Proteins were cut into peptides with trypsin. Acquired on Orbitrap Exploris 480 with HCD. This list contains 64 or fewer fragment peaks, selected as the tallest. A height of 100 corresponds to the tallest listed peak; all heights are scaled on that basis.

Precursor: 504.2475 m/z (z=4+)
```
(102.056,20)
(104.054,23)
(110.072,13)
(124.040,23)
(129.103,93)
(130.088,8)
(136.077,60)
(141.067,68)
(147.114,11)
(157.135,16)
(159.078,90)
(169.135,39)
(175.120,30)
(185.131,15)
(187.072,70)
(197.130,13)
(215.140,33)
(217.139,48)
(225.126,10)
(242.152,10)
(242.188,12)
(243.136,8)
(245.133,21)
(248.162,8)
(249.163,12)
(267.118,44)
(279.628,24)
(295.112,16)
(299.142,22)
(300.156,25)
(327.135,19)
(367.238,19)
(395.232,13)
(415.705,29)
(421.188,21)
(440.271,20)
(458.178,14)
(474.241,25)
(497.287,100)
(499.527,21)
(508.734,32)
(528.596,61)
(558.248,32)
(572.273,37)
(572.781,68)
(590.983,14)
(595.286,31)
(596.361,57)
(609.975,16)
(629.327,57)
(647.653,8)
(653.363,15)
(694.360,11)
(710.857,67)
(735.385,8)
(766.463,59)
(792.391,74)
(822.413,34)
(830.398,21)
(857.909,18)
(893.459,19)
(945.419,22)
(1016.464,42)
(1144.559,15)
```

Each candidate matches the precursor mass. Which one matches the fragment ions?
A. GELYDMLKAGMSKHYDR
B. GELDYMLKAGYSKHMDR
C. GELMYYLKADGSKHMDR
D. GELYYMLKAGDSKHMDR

Answer: C, GELMYYLKADGSKHMDR.

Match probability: 99%
Labelled peaks:
102.056,E immonium
104.054,M immonium
110.072,H immonium
136.077,Y immonium
159.078,a2
175.120,y1
187.072,b2
215.140,internal EL-CO
217.139,internal LM-CO
225.126,internal EL-H2O
242.188,internal LK
243.136,internal EL
245.133,internal LM
267.118,internal MY-CO
279.628,y4^2
295.112,internal MY
299.142,internal YY-CO
300.156,b3
327.135,internal YY
415.705,y7^2
421.188,y3
458.178,internal MYY
474.241,y12^3
508.734,y9^2
528.596,y13^3
558.248,y4
572.273,y14^3
572.781,y10^2
609.975,y15^3
629.327,y11^2
710.857,y12^2
792.391,y13^2
830.398,y7
857.909,y14^2
945.419,y8
1016.464,y9
1144.559,y10